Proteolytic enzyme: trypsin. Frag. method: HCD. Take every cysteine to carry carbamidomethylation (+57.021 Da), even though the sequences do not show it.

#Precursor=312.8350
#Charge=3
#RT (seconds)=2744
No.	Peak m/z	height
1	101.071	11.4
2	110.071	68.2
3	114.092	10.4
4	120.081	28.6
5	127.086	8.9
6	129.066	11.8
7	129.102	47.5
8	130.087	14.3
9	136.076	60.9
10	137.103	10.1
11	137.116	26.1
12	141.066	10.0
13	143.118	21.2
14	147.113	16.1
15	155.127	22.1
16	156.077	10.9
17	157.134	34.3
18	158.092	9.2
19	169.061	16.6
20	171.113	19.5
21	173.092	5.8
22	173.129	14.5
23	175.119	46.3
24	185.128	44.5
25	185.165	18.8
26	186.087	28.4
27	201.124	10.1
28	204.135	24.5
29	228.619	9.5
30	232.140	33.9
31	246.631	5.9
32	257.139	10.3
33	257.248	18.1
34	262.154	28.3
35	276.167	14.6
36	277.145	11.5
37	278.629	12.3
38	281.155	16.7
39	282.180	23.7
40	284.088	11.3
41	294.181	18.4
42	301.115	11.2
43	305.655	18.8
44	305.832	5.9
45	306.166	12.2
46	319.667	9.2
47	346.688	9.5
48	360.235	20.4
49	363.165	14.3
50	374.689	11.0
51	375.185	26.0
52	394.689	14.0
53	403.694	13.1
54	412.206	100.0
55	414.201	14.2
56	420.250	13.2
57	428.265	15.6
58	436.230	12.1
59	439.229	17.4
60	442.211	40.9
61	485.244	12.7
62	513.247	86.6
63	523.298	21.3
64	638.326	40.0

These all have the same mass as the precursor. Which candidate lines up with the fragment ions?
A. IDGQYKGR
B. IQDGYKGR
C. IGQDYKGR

Answer C: IGQDYKGR. b and y ions matched in the spectrum: 7 for A, 7 for B and 10 for C.

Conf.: 99%
Ion assignments:
412.21: y7^2
136.08: imm Y
175.12: y1
638.33: y5
232.14: y2
262.15: y4^2
375.19: y6-NH3^2
523.30: y4
143.12: a2
360.24: y3
171.11: b2
414.20: b4
403.69: y7-NH3^2
101.07: imm Q
301.12: GQD internal
374.69: y6-H2O^2
319.67: y5^2
158.09: y1-NH3